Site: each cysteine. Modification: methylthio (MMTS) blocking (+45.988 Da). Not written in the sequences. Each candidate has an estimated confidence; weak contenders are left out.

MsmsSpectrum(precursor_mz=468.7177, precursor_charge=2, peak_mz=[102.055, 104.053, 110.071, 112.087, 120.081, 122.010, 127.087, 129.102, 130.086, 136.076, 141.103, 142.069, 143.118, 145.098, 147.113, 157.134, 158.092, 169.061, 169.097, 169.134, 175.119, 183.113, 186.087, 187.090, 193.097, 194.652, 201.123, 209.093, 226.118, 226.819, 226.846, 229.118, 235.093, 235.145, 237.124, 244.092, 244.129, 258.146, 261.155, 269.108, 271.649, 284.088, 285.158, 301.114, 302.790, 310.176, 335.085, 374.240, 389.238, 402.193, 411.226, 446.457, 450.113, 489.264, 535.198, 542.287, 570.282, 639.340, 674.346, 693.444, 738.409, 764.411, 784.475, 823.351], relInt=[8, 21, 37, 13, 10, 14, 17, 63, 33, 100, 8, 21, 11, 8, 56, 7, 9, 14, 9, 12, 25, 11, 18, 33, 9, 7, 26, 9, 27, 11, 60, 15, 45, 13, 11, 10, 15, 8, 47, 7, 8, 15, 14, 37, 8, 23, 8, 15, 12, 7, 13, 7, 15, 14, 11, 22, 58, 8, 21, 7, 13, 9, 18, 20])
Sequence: LCGQDLNK
Conf.: very high, 99%
PTMs: only the fixed ones; Molecular formula: C37H65N11O13S2; Monoisotopic mass: 935.4205 Da; Precursor mass error: +0.4 ppm; Backbone bonds with an ion: 6 of 7; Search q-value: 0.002; Protein: UDP-N-acetylglucosamine--dolichyl-phosphate N-acetylglucosaminephosphotransferase (DPAGT1, Q9H3H5); Protein's organism: Homo sapiens; Precursor neutral mass: 935.421 Da; Stretches of unproven order: G3-Q4
Interpreted peaks: 129.102 y1-H2O, 147.113 y1, 261.155 y2, 235.093 a2, 301.114 int. GQD, 130.086 y1-NH3, 674.346 y6, 823.351 y7, 374.240 y3, 244.129 y2-NH3, 450.113 int. CGQD, 489.264 y4, 335.085 int. CGQ

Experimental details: The sample originates from Homo sapiens. The study introduces a peroxisome-targeted 3XHA epitope tag (PEROXO-Tag) and an anti-HA immunoprecipitation workflow for rapid isolation of peroxisomes from HEK293T cells, characterised by proteomics. Experimental condition: strain: HEK293T; material: whole-cell lysate; extract: none (whole-cell digest); pool: Control-PEROXO and HA-PEROXO cells combined, high pH fractionated. Digest: trypsin. Which instrument? Q Exactive HF-X.